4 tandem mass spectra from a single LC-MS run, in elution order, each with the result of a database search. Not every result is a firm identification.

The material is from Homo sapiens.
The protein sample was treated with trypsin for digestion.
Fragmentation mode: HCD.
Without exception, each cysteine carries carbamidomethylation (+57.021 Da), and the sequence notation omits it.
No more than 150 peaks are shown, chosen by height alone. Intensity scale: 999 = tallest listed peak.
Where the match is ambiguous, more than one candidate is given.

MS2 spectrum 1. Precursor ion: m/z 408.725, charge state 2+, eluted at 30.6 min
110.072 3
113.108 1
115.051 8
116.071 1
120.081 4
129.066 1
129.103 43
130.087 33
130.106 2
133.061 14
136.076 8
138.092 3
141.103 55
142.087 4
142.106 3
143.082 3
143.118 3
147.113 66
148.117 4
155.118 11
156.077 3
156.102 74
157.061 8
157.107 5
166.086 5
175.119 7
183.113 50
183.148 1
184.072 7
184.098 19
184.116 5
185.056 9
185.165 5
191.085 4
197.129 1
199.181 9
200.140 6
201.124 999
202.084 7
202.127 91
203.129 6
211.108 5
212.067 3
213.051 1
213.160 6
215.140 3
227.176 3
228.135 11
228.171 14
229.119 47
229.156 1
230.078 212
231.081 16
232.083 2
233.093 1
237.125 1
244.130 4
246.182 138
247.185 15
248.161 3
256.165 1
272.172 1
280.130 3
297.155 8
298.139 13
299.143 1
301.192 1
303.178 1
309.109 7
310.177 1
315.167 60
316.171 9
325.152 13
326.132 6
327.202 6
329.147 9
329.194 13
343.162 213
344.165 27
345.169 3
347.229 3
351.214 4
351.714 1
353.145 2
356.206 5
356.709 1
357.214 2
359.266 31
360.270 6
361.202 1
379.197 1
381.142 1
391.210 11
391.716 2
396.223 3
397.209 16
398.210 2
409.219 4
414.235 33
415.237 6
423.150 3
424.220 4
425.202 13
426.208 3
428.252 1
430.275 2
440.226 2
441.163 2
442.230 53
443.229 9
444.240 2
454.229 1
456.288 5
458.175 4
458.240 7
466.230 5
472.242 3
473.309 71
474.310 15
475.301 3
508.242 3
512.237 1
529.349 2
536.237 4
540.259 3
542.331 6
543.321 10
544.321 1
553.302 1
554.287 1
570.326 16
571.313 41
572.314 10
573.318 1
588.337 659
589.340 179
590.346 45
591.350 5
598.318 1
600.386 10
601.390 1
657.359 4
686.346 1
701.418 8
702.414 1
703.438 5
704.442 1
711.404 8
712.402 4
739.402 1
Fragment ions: 147.113 y1+, 246.182 y2+, 359.266 y3+, 473.309 y4+, 588.337 y5+, 701.418 y6+, 351.214 y6++, 229.119 b2+, 129.103 y1-H2O+, 130.087 y1-NH3+, 228.171 y2-H2O+, 229.156 y2-NH3+, 456.288 y4-NH3+, 571.313 y5-NH3+, 211.108 b2-H2O+, 326.132 b3-H2O+, 441.163 b4-NH3+, 201.124 a2+, 185.165 internal IV-CO, 200.140 internal NI-CO, 202.084 internal N[+0.9840]N-CO, 213.160 internal IV, 228.135 internal NI, 230.078 internal N[+0.9840]N, 327.202 internal NIV, 343.162 internal IN[+0.9840]N, 442.230 internal N[+0.9840]NIV, 130.106 y1-H2O+ isotope, 148.117 y1+ isotope, 202.127 a2+ isotope, 203.129 a2+ 2nd isotope, 231.081 internal N[+0.9840]N isotope, 232.083 internal N[+0.9840]N 2nd isotope, 247.185 y2+ isotope, 344.165 internal IN[+0.9840]N isotope, 345.169 internal IN[+0.9840]N 2nd isotope, 351.714 y6++ isotope, 360.270 y3+ isotope, 474.310 y4+ isotope, 572.314 y5-NH3+ isotope, 573.318 y5-NH3+ 2nd isotope, 589.340 y5+ isotope, 590.346 y5+ 2nd isotope, 591.350 y5+ 3rd isotope
Putative peptide: DIN[+0.9840]NIVK
Est. probability: 45%
Alternatives: DLN[+0.9840]NIVK, 45%; DINN[+0.9840]IVK, 10%

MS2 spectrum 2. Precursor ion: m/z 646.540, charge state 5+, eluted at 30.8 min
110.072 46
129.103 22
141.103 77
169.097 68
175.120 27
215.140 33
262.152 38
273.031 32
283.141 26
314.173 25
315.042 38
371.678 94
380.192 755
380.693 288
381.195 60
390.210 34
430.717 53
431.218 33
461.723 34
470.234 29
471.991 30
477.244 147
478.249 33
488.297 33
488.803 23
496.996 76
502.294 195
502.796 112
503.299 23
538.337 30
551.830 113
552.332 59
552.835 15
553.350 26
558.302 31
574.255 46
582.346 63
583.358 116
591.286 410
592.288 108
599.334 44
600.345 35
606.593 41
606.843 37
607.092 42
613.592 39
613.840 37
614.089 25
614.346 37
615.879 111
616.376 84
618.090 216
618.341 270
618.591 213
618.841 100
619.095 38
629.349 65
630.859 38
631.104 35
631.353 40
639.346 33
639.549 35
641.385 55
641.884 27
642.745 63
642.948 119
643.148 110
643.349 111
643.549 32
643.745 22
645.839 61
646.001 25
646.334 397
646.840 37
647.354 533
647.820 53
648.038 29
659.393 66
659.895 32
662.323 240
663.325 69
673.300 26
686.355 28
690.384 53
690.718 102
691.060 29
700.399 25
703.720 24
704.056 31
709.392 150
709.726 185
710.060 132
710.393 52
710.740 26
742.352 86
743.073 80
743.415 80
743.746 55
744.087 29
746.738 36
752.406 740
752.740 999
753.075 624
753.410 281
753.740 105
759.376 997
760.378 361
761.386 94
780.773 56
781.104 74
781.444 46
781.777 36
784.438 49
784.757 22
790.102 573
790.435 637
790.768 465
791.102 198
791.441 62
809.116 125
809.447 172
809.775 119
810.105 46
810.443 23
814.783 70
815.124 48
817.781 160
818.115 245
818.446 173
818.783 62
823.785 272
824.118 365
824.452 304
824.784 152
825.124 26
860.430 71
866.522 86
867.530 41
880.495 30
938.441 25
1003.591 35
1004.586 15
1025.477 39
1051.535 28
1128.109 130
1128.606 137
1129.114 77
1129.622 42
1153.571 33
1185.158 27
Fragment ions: 175.120 y1+, 262.152 y2+, 390.210 y3+, 477.244 y4+, 591.286 y5+, 662.323 y6+, 759.376 y7+, 380.192 y7++, 860.430 y8+, 430.717 y8++, 866.522 b8+, 1003.591 b9+, 502.294 b9++, 551.830 b10++, 615.879 b11++, 659.393 b12++, 690.384 b19+++, 709.392 b20+++, 1128.109 b21++, 752.406 b21+++, 790.102 b22+++, 823.785 b23+++, 574.255 y5-NH3+, 742.352 y7-NH3+, 371.678 y7-NH3++, 642.745 prec-H2O^5, 642.948 prec-NH3^5, 141.103 internal PA-CO, 169.097 internal PA, 215.140 internal LT, 283.141 internal PAN, 110.072 immonium H, 380.693 y7++ isotope, 381.195 y7++ 2nd isotope, 431.218 y8++ isotope, 478.249 y4+ isotope, 502.796 b9++ isotope, 503.299 b9++ 2nd isotope, 552.332 b10++ isotope, 552.835 b10++ 2nd isotope, 592.288 y5+ isotope, 616.376 b11++ isotope, 643.148 prec-NH3^5 isotope, 643.349 prec-NH3^5 2nd isotope, 643.549 prec-NH3^5 3rd isotope, 659.895 b12++ isotope, 663.325 y6+ isotope, 690.718 b19+++ isotope, 709.726 b20+++ isotope, 710.060 b20+++ 2nd isotope, 710.393 b20+++ 3rd isotope, 752.740 b21+++ isotope, 753.075 b21+++ 2nd isotope, 753.410 b21+++ 3rd isotope, 760.378 y7+ isotope, 761.386 y7+ 2nd isotope, 790.435 b22+++ isotope, 790.768 b22+++ 2nd isotope, 791.102 b22+++ 3rd isotope, 824.118 b23+++ isotope, 824.452 b23+++ 2nd isotope, 824.784 b23+++ 3rd isotope, 867.530 b8+ isotope, 1004.586 b9+ isotope, 1128.606 b21++ isotope, 1129.114 b21++ 2nd isotope, 1129.622 b21++ 3rd isotope
Putative peptide: AAVLRNQIHVKSPPREGSQGELTPANSQSR as its M+1 isotope
Est. probability: 55%
Alternatives: AAVLRNQIHVKSPPREGSQ[+0.9840]GELTPANSQSR, 30%
Deamidation and a 13C precursor both add about 1 Da.

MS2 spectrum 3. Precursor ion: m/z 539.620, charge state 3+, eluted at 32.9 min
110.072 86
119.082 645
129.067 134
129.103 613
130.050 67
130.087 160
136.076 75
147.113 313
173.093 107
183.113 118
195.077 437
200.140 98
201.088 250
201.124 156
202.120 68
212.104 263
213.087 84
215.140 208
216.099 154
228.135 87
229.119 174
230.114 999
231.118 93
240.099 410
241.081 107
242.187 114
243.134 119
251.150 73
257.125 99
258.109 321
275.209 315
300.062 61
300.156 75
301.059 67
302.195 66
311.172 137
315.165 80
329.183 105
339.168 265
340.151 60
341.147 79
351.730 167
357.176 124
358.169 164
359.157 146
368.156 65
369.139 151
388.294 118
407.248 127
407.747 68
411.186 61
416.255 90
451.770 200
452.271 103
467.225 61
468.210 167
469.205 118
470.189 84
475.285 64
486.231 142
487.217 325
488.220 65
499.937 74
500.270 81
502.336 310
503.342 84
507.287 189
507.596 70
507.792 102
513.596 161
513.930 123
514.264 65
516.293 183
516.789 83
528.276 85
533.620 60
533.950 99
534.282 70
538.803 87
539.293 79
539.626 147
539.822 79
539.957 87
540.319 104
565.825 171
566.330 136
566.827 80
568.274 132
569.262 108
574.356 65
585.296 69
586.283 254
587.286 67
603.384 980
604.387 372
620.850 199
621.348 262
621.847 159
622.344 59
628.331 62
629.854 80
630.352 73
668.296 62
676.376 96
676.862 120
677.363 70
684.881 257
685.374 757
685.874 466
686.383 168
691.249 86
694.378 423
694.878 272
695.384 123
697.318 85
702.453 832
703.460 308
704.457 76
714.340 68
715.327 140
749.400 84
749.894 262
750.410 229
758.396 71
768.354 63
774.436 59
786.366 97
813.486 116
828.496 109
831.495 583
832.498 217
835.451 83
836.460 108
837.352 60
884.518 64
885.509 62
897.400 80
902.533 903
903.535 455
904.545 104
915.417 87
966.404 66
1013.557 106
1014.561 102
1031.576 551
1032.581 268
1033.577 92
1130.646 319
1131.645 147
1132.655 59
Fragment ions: 147.113 y1+, 275.209 y2+, 388.294 y3+, 502.336 y4+, 603.384 y5+, 302.195 y5++, 702.453 y6+, 351.730 y6++, 831.495 y7+, 416.255 y7++, 902.533 y8+, 451.770 y8++, 1031.576 y9+, 516.293 y9++, 1130.646 y10+, 565.825 y10++, 629.854 y11++, 694.378 y12++, 230.114 b2+, 359.157 b3+, 487.217 b4+, 586.283 b5+, 715.327 b6+, 786.366 b7+, 915.417 b8+, 129.103 y1-H2O+, 130.087 y1-NH3+, 813.486 y7-H2O+, 407.248 y7-H2O++, 884.518 y8-H2O+, 885.509 y8-NH3+, 1013.557 y9-H2O+, 507.287 y9-H2O++, 620.850 y11-H2O++, 621.348 y11-NH3++, 685.374 y12-H2O++, 749.400 y13-H2O++, 749.894 y13-NH3++, 212.104 b2-H2O+, 213.087 b2-NH3+, 341.147 b3-H2O+, 469.205 b4-H2O+, 470.189 b4-NH3+, 568.274 b5-H2O+, 569.262 b5-NH3+, 697.318 b6-H2O+, 768.354 b7-H2O+, 897.400 b8-H2O+, 202.120 a2+, 533.620 prec-H2O+++, 533.950 prec-NH3+++, 539.626 prec+++, 173.093 internal EA-CO, 183.113 internal VT-H2O, 200.140 internal QV-CO, 201.088 internal EA, 201.124 internal VT, 216.099 internal TN, 228.135 internal QV, 229.119 internal VE, 242.187 internal IK, 258.109 internal QQ[+0.9840], 300.156 internal VEA, 311.172 internal TNI-H2O, 315.165 internal VTN, 329.183 internal TNI, 357.176 internal Q[+0.9840]QV, 231.118 b2+ isotope, 407.747 y7-H2O++ isotope, 452.271 y8++ isotope, 488.220 b4+ isotope, 503.342 y4+ isotope, 507.792 y9-H2O++ isotope, 534.282 prec-NH3+++ isotope, 539.957 prec+++ isotope, 566.330 y10++ isotope, 566.827 y10++ 2nd isotope, 587.286 b5+ isotope, 604.387 y5+ isotope, 621.847 y11-NH3++ isotope, 622.344 y11-NH3++ 2nd isotope, 630.352 y11++ isotope, 685.874 y12-H2O++ isotope, 694.878 y12++ isotope, 695.384 y12++ 2nd isotope, 703.460 y6+ isotope, 704.457 y6+ 2nd isotope, 832.498 y7+ isotope, 903.535 y8+ isotope, 904.545 y8+ 2nd isotope, 1014.561 y9-H2O+ isotope, 1032.581 y9+ isotope, 1033.577 y9+ 2nd isotope, 1131.645 y10+ isotope, 1132.655 y10+ 2nd isotope
Putative peptide: TQQ[+0.9840]QVEAEVTNIKK
Est. probability: 98%
Alternatives: none in contention
Chemical formula: C68H117N19O26
Calculated mass: 1615.8417 Da
Backbone bonds with an ion: 12 of 13
Residues whose order the peaks leave open: T1-Q2

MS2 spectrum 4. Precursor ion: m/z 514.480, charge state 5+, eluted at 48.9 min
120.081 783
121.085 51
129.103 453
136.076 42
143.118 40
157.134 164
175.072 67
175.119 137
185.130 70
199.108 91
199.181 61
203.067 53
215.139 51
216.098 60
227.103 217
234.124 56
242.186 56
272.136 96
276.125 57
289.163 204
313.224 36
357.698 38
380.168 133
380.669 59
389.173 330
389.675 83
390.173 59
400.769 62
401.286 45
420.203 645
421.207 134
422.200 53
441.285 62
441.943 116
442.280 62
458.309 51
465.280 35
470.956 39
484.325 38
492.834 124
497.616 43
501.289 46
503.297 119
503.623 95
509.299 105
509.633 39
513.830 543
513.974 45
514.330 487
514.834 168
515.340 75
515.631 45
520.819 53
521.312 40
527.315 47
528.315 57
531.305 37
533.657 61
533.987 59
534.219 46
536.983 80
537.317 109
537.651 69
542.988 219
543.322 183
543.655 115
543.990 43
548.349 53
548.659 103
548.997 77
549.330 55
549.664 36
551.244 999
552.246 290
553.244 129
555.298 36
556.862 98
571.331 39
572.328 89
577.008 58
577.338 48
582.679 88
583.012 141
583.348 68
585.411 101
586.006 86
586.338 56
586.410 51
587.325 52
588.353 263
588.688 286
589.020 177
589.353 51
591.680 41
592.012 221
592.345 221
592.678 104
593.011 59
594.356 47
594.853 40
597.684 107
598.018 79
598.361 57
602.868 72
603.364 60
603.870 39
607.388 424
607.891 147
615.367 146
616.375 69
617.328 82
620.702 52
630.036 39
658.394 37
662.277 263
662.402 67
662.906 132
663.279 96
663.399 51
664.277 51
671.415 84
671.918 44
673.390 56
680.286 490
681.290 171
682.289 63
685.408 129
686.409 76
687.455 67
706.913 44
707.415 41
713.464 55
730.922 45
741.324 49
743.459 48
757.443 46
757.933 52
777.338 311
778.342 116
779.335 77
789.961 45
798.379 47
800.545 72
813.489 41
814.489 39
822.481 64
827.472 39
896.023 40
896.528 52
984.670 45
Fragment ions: 175.119 y1+, 289.163 y2+, 420.203 y3+, 551.244 y4+, 276.125 y4++, 680.286 y5+, 777.338 y6+, 389.173 y6++, 185.130 b2+, 313.224 b3+, 441.285 b4+, 572.328 b5+, 685.408 b6+, 520.819 b9++, 594.356 b10++, 822.481 b14++, 548.659 b14+++, 896.023 b15++, 597.684 b15+++, 630.036 b16+++, 272.136 y2-NH3+, 534.219 y4-NH3+, 662.277 y5-H2O+, 380.168 y6-H2O++, 555.298 b5-NH3+, 157.134 a2+, 199.108 internal PE-CO, 215.139 internal LT, 216.098 internal TN, 227.103 internal PE, 242.186 internal LK, 501.289 internal LKQM, 503.297 internal KINF, 120.081 immonium F, 121.085 immonium F isotope, 380.669 y6-H2O++ isotope, 389.675 y6++ isotope, 390.173 y6++ 2nd isotope, 421.207 y3+ isotope, 548.997 b14+++ isotope, 549.330 b14+++ 2nd isotope, 549.664 b14+++ 3rd isotope, 552.246 y4+ isotope, 594.853 b10++ isotope, 598.018 b15+++ isotope, 663.279 y5-H2O+ isotope, 664.277 y5-H2O+ 2nd isotope, 681.290 y5+ isotope, 682.289 y5+ 2nd isotope, 686.409 b6+ isotope, 778.342 y6+ isotope, 896.528 b15++ isotope
Putative peptide: ALKQMIKINFKLTNFPEMMNR as its M+1 isotope
Est. probability: 90%
Alternatives: none in contention
Chemical formula: C115H191N31O29S3
Calculated mass: 2566.3586 Da
Backbone bonds with an ion: 14 of 20
Residues whose order the peaks leave open: A1-L2, K7-N9, K11-N14